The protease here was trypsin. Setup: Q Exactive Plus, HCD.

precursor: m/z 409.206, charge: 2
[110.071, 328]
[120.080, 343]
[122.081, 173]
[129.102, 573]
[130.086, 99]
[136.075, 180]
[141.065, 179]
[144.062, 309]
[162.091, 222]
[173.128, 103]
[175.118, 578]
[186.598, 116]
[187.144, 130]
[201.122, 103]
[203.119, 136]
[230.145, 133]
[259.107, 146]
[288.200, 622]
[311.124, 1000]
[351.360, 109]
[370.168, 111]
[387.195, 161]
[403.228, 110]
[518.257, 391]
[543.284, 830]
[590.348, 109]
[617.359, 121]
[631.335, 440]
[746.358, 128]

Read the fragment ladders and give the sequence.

Since the precursor at m/z 409.206 has charge 2+, its neutral mass is 816.397 Da.

y series, reading in from the C-terminus, initial value water plus a proton (19.018):
y1 175.118: +156.100 = R
y2 288.200: +113.082 = L/I
y3 403.228: +115.028 = D
y4 518.257: +115.029 = D
y5 631.335: +113.078 = L/I
y6 746.358: +115.023 = D
Interval from the last y ion to the full peptide (MH+): 71.05 = A

The assignment is ADIDDLR, and calculation gives its mass as 816.398 Da. Telling L from I takes more than these masses.

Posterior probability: 99%
Annotation:
y1 175.118
y2 288.200
y3 403.228
y4 518.257
y5 631.335
y6 746.358